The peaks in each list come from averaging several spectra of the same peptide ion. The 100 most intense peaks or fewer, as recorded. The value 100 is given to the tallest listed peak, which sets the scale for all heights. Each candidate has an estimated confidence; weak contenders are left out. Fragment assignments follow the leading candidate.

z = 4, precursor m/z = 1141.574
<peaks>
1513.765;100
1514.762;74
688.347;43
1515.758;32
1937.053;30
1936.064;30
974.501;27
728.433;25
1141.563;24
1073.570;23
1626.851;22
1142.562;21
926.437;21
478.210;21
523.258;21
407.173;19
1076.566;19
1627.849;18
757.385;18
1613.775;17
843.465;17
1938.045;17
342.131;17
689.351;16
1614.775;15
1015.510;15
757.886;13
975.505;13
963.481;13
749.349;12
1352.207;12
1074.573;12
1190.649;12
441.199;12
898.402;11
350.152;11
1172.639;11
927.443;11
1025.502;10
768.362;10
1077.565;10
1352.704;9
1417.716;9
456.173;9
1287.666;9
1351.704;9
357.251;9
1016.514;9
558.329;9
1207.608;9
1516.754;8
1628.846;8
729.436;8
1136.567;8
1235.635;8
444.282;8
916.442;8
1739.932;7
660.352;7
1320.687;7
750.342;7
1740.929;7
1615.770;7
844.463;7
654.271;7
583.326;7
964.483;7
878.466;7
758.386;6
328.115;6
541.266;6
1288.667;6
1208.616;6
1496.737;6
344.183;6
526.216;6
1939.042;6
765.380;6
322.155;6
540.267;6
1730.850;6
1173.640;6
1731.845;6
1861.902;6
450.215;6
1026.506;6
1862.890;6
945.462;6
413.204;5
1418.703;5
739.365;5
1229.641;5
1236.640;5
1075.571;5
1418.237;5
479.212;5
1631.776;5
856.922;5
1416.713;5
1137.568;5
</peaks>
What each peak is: 322.155 = a2; 328.115 = int. PDD; 342.131 = int. PED; 344.183 = int. TLE; 350.152 = b2; 357.251 = y3; 407.173 = b3; 441.199 = int. PEDV; 444.282 = y4; 450.215 = a4; 456.173 = int. PDDQ; 478.210 = b4; 479.212 = b4 13C; 526.216 = int. PTPDD; 540.267 = int. PEDVV; 558.329 = y5; 654.271 = int. PTPDDQ; 660.352 = a6; 688.347 = b6; 689.351 = b6 13C; 728.433 = y7; 729.436 = y7 13C; 757.385 = y14²⁺; 757.886 = y14²⁺ 13C; 758.386 = y14²⁺ 13C2; 843.465 = y8; 844.463 = y8 13C; 916.442 = b8; 974.501 = y9; 975.505 = y9 13C; 1015.510 = b9; 1016.514 = b9 13C; 1073.570 = y10; 1074.573 = y10 13C; 1075.571 = y10 13C2; 1141.563 = precursor⁴⁺; 1172.639 = y11; 1173.640 = y11 13C; 1229.641 = b11; 1287.666 = y12; 1288.667 = y12 13C; 1351.704 = y25²⁺; 1352.207 = y25²⁺ 13C; 1352.704 = y25²⁺ 13C2; 1416.713 = y13; 1496.737 = y14-NH3; 1513.765 = y14; 1514.762 = y14 13C; 1515.758 = y14 13C2; 1516.754 = y14 13C3; 1613.775 = b15-H2O; 1614.775 = b15-H2O 13C; 1615.770 = b15-H2O 13C2; 1626.851 = y15; 1627.849 = y15 13C; 1628.846 = y15 13C2; 1631.776 = b15; 1730.850 = b16; 1731.845 = b16 13C; 1739.932 = y16; 1740.929 = y16 13C; 1861.902 = b17; 1862.890 = b17 13C; 1936.064 = y18; 1937.053 = y18 13C; 1938.045 = y18 13C2; 1939.042 = y18 13C3
Leading candidate: YWGAPIPMVTLEDGTVMPTPDDQLPVILPEDVVMDGINSPIK [secure, 99%]
Chemical formula: C206H324N46O64S3 | Calculated monoisotopic mass: 4562.2675 Da

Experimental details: Sample from Escherichia coli. Frag. method: HCD.